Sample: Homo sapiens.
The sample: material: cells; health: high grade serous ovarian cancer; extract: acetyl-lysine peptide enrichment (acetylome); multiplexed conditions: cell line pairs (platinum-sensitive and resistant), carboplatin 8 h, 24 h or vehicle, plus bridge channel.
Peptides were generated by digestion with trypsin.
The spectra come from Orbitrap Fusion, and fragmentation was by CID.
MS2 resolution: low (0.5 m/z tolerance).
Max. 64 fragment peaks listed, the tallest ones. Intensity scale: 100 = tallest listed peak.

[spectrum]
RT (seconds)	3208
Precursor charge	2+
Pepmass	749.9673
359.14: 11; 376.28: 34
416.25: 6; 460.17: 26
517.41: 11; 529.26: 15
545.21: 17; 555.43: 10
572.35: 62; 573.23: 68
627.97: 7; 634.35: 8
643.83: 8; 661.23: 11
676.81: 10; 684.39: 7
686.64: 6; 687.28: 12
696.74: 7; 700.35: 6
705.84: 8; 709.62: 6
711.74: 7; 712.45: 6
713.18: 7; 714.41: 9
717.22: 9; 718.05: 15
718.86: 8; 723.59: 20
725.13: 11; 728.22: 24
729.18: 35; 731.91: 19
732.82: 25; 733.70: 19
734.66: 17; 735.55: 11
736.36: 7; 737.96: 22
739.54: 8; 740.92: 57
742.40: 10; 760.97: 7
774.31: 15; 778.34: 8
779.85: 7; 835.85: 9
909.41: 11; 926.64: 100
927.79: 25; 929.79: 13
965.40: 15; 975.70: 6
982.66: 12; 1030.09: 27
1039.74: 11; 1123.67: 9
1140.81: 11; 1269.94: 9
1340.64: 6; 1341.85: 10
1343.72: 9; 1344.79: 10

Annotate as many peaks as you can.
359.14 [b1], 376.28 [y1], 460.17 [b2], 545.21 [a3], 555.43 [b3-H2O or y3-NH3], 572.35 [y3], 573.23 [b3], 739.54 [b5-H2O], 740.92 [p-H2O²⁺], 742.40 [y4], 909.41 [b6-H2O or y6-NH3], 926.64 [y6], 927.79 [y6+i], 1039.74 [y7], 1123.67 [b8], 1140.81 [y8]

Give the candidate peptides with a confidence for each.
[TMT6plex]-ETLPSK[Acetyl]PVK[TMT6plex]
How sure: 98%
Other contenders: -

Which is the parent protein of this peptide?
Cyclin-dependent kinase 12 (CDK12, Q9NYV4), residues 647 to 655.